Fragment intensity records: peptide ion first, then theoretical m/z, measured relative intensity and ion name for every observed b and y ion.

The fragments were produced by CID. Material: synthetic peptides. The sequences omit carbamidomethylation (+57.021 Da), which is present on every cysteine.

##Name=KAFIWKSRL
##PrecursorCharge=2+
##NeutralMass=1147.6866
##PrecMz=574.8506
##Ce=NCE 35
mz         Abundance  Annotation
200.1394   4          b2
288.2030   3          y2
345.2083   7          y5(2+)
347.2078   10         b3
375.2350   27         y3
387.7367   1          b6(2+)
401.7503   8          y6(2+)
431.2527   4          b7(2+)
460.2918   23         b4
475.2845   43         y7(2+)
503.3300   34         y4
509.3033   79         b8(2+)
510.8031   72         y8(2+)
646.3712   13         b5
689.4093   100        y5
774.4661   10         b6
802.4934   42         y6
861.4981   1          b7
949.5618   34         y7
1017.5992  3          b8
1020.5989  31         y8
$$$$

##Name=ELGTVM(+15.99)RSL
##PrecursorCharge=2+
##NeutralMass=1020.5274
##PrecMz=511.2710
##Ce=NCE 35
mz         Abundance  Annotation
219.1339   9          y2
243.1339   7          b2
261.6389   5          y4(2+)
300.1554   9          b3
311.1731   5          y5(2+)
361.6969   7          y6(2+)
375.2350   18         y3
390.2076   32         y7(2+)
401.2031   7          b4
402.2076   5          b7(2+)
445.7237   100        b8(2+)
446.7497   39         y8(2+)
500.2715   7          b5
522.2704   50         y4
621.3389   30         y5
647.3069   2          b6
722.3865   5          y6
779.4080   23         y7
890.4400   27         b8
$$$$

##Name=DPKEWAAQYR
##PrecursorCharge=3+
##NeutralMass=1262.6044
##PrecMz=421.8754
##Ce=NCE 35
mz         Abundance  Annotation
175.1190   4          y1
213.0870   2          b2
233.6241   8          y3(2+)
269.1426   39         y4(2+)
304.6612   9          y5(2+)
328.6556   13         b5(2+)
338.1823   38         y2
341.1819   19         b3
364.1741   88         b6(2+)
397.7008   3          y6(2+)
399.6927   100        b7(2+)
462.2221   2          y7(2+)
463.7220   23         b8(2+)
466.2408   76         y3
470.2245   3          b4
526.2696   7          y8(2+)
537.2780   87         y4
545.2536   3          b9(2+)
574.7960   8          y9(2+)
608.3151   7          y5
656.3038   11         b5
727.3409   29         b6
798.3781   4          b7
$$$$

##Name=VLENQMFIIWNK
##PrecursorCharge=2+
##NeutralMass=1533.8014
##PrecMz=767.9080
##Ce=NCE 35
mz         Abundance  Annotation
261.1557   13         y2
342.2024   4          b3
447.2350   91         y3
456.2453   3          b4
540.2889   1          y8(2+)
560.3191   100        y4
584.3038   14         b5
597.3104   2          y9(2+)
661.8317   25         y10(2+)
673.4032   36         y5
715.3444   17         b6
718.3738   12         y11(2+)
820.4716   50         y6
862.4128   13         b7
951.5121   43         y7
975.4968   46         b8
1079.5707  14         y8
1088.5809  61         b9
1193.6135  36         y9
1274.6602  23         b10
1322.6561  36         y10
1388.7031  6          b11
$$$$

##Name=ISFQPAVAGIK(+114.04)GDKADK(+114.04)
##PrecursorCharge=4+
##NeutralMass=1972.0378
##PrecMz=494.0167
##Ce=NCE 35
mz         Abundance  Annotation
201.1234   4          b2
288.1610   2          y4(2+)
330.5052   2          y7(3+)
345.6745   1          y5(2+)
368.1999   1          y8(3+)
374.1852   4          y6(2+)
387.2070   3          y9(3+)
410.8861   25         y10(3+)
443.9089   28         y11(3+)
447.2198   3          y3
467.5879   3          y12(3+)
476.2504   26         b4
499.9388   2          y13(3+)
509.6157   1          b14(3+)
542.6251   5          y14(3+)
551.7962   8          y8(2+)
571.6370   2          b16(3+)
573.3031   14         b5
575.3148   3          y4
580.3069   69         y9(2+)
591.6478   20         y15(3+)
613.8482   2          b11(2+)
615.8255   100        y10(2+)
620.6585   14         y16(3+)
642.3589   2          b12(2+)
644.3402   23         b6
665.3597   69         y11(2+)
690.3417   1          y5
700.8782   3          y12(2+)
743.4086   10         b7
747.3632   3          y6
749.4046   20         y13(2+)
813.4339   3          y14(2+)
$$$$

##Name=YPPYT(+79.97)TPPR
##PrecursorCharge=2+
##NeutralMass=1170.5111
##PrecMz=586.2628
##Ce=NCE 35
mz         Abundance  Annotation
175.1190   6          y1
261.1234   27         b2
272.1717   5          y2
326.1467   5          y5(2+)
358.1761   5          b3
369.2245   46         y3
407.6784   21         y6(2+)
456.2048   66         y7(2+)
470.2722   33         y4
504.7311   100        y8(2+)
521.2394   6          b4
651.2862   4          y5
803.3011   6          b6
814.3495   16         y6
911.4023   92         y7
997.4067   3          b8
1008.4550  1          y8
$$$$

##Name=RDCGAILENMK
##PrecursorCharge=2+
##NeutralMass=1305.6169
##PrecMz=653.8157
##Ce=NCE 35
mz         Abundance  Annotation
272.1353   14         b2
278.1533   17         y2
337.1580   1          b6(2+)
374.2071   2          y6(2+)
392.1962   34         y3
393.7000   9          b7(2+)
432.1660   3          b3
458.2213   7          b8(2+)
489.1874   3          b4
515.2427   6          b9(2+)
521.2388   19         y4
560.2245   20         b5
575.7652   1          y10(2+)
580.7630   16         b10(2+)
634.3229   26         y5
673.3086   69         b6
747.4069   8          y6
786.3927   76         b7
818.4440   2          y7
875.4655   4          y8
915.4353   100        b8
1029.4781  71         b9
1035.4962  15         y9
1150.5231  6          y10
1160.5187  49         b10
$$$$

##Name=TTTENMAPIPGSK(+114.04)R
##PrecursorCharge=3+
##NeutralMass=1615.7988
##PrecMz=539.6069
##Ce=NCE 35
mz         Abundance  Annotation
175.1190   2          y1
203.1026   4          b2
329.6852   100        y5(2+)
433.1929   2          b4
434.7536   21         y7(2+)
470.2722   10         y8(2+)
504.2889   4          y3
547.2358   2          b5
561.3104   8          y4
592.8138   4          y10(2+)
657.3351   4          y11(2+)
658.3631   69         y5
678.2763   7          b6
707.8590   39         y12(2+)
749.3134   14         b7
758.3828   2          y13(2+)
771.4471   1          y6
846.3662   6          b8
868.4999   7          y7
959.4503   10         b9
$$$$

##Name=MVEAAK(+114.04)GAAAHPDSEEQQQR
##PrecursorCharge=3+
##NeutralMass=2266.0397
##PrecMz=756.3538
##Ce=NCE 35
mz         Abundance  Annotation
231.1162   8          b2
303.1775   5          y2
344.6723   2          y5(2+)
360.1588   12         b3
372.6891   10         b6(2+)
409.1936   2          y6(2+)
431.1959   9          b4
436.7184   7          b8(2+)
452.7096   3          y7(2+)
502.2330   9          b5
510.2231   3          y8(2+)
559.2947   45         y4
576.2849   11         b11(2+)
624.8113   4          b12(2+)
627.2789   12         y10(2+)
662.7974   16         y11(2+)
688.3373   10         y5
698.3160   50         y12(2+)
725.8408   7          b14(2+)
733.8346   13         y13(2+)
744.3709   82         b6
762.3453   24         y14(2+)
801.3923   4          b7
817.3799   1          y6
854.8834   6          b16(2+)
872.4294   9          b8
883.4142   73         y15(2+)
904.4119   20         y7
918.9328   76         y16(2+)
943.4666   2          b9
954.4514   100        y17(2+)
982.9420   4          b18(2+)
1014.5037  7          b10
1019.4388  98         y8
1046.9713  2          b19(2+)
1068.5068  15         y19(2+)
1116.4916  50         y9
1151.5626  7          b11
1253.5505  3          y10
$$$$

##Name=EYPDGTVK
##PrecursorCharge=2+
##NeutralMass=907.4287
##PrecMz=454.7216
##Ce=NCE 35
mz         Abundance  Annotation
293.1132   6          b2
308.6687   100        y6(2+)
404.2504   3          y4
519.2773   6          y5
616.3301   28         y6
$$$$

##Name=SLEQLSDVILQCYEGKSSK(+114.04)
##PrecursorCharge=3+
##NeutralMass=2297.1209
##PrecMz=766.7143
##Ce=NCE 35
mz         Abundance  Annotation
261.1557   4          y1
282.1610   2          y4(2+)
330.1660   6          b3
348.1878   2          y2
375.1931   1          y6(2+)
435.2198   4          y3
456.7247   5          y7(2+)
458.2245   6          b4
536.7401   6          y8(2+)
563.3148   4          y4
571.3086   12         b5
600.7693   4          y9(2+)
620.3362   7          y5
657.3113   20         y10(2+)
658.3406   5          b6
713.8534   10         y11(2+)
749.3788   34         y6
773.3676   2          b7
820.9011   13         y13(2+)
864.4171   100        y14(2+)
872.4360   10         b8
912.4421   6          y7
920.9591   66         y15(2+)
932.4615   3          b16(2+)
975.9775   17         b17(2+)
984.9884   33         y16(2+)
985.5201   37         b9
1049.5096  40         y17(2+)
1072.4728  5          y8
1098.6041  2          b10
1200.5314  2          y9
1313.6155  2          y10
1386.6934  1          b12
$$$$

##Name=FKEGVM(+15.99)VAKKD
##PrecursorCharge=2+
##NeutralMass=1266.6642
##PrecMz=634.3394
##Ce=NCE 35
mz         Abundance  Annotation
262.1397   13         y2
276.1707   18         b2
390.2347   7          y3
405.2133   13         b3
461.2718   9          y4
462.2347   3          b4
496.7577   3          y9(2+)
503.7731   4          b9(2+)
560.3402   12         y5
561.3031   12         b5
567.8206   100        b10(2+)
707.3756   10         y6
708.3385   6          b6
806.4440   1          y7
807.4069   9          b7
863.4655   25         y8
878.4440   16         b8
992.5081   40         y9
1006.5390  34         b9
$$$$

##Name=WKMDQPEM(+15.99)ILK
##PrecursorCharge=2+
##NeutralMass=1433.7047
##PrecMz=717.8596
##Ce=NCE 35
mz         Abundance  Annotation
260.1969   3          y2
315.1815   17         b2
373.2809   3          y3
373.7095   3          y6(2+)
446.2220   15         b3
520.3163   7          y4
531.7228   2          b8(2+)
561.2490   41         b4
588.2648   5          b9(2+)
624.8199   27         y10(2+)
644.8069   5          b10(2+)
649.3589   3          y5
689.3076   22         b5
746.4117   53         y6
786.3604   2          b6
874.4703   29         y7
915.4029   7          b7
989.4972   37         y8
1062.4384  3          b8
1120.5377  100        y9
1175.5223  7          b9
1288.6064  12         b10
$$$$